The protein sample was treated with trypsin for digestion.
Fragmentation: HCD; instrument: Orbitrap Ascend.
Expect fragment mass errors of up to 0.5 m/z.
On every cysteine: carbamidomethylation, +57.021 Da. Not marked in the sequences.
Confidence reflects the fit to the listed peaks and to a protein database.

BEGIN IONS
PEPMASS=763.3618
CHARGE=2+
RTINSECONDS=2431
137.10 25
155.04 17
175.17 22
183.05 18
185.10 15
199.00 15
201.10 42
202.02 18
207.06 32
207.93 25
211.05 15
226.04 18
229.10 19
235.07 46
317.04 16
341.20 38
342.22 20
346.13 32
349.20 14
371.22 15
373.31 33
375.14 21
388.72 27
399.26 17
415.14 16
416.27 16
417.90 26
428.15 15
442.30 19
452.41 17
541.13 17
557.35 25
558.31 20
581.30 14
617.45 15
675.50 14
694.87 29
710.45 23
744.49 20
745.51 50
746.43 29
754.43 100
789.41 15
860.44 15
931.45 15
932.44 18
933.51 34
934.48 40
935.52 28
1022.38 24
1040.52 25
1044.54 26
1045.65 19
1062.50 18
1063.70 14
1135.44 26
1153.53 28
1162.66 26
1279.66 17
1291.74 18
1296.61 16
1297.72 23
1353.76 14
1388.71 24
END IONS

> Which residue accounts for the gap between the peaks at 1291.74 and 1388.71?
Difference 96.97, in line with proline (P) (residue mass 97.05).

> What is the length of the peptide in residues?
14 residues long.

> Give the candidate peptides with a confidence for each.
HPESNTAGMDIFAK[Label:13C(6)15N(2)] (99%)

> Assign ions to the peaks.
137.10 y1-H2O, 155.04 y1, 207.06 a2, 235.07 b2, 346.13 b3-H2O, 373.31 y3, 694.87 y13++, 754.43 parent-H2O++, 789.41 y7, 860.44 y8, 1022.38 b10-H2O, 1040.52 b10, 1153.53 b11, 1162.66 y11, 1291.74 y12, 1388.71 y13

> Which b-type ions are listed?
b2, b10 and b11.